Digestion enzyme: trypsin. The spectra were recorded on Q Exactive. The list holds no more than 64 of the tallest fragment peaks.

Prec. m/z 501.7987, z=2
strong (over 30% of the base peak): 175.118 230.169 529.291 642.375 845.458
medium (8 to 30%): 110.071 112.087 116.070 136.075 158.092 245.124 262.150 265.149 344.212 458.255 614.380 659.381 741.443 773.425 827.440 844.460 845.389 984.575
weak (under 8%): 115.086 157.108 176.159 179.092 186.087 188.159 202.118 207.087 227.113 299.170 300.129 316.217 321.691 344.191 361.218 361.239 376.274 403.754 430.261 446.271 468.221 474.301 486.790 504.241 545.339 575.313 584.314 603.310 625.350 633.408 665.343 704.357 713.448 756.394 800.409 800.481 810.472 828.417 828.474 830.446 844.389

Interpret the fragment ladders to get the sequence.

From precursor m/z 501.7987 and charge 2+, the neutral mass comes to 1001.583 Da.

For the y series, read from the C-terminus and start from water plus a proton (19.018):
y1 175.118: +156.100 = R
y2 262.150: +87.032 = S
y3 361.218: +99.068 = V
y4 474.301: +113.083 = L/I
y5 545.339: +71.038 = A
y6 659.381: +114.042 = N
From the end of the y ladder to the whole peptide (MH+): 343.21 = N with the terminal +229.16

b ions, from the N-terminus, starting at a proton (1.007):
b1 344.212: +343.205 = N with the terminal +229.16
b2 458.255: +114.043 = N
b3 529.291: +71.036 = A
b4 642.375: +113.084 = L/I
b5 741.443: +99.068 = V
b6 828.474: +87.031 = S
Step from the final b ion to the whole peptide (MH+ - H2O): 156.11 = R

Calculated mass 1001.582 Da; matched peptide [TMT6plex]-NNALVSR. Telling L from I takes more than these masses.

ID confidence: 0.99
Assignments:
| m/z | ion |
|---|---|
| 175.12 | y1 +R |
| 262.15 | y2 +S |
| 361.22 | y3 +V |
| 474.30 | y4 +L |
| 545.34 | y5 +A |
| 659.38 | y6 +N |
| 344.21 | b1 +[TMT6plex]-N |
| 458.26 | b2 +N |
| 529.29 | b3 +A |
| 642.38 | b4 +L |
| 741.44 | b5 +V |
| 828.47 | b6 +S |
| 157.11 | y1-H2O |
| 158.09 | y1-NH3 |
| 245.12 | y2-NH3 |
| 344.19 | y3-NH3 |
| 625.35 | b4-NH3 |
| 316.22 | a1 |
| 430.26 | a2 |
| 614.38 | a4 |
| 713.45 | a5 |
| 800.48 | a6 |
| 186.09 | int NA |
| 299.17 | int NAL |
| 112.09 | Imm-R-NH3 |
| 230.17 | whole tag |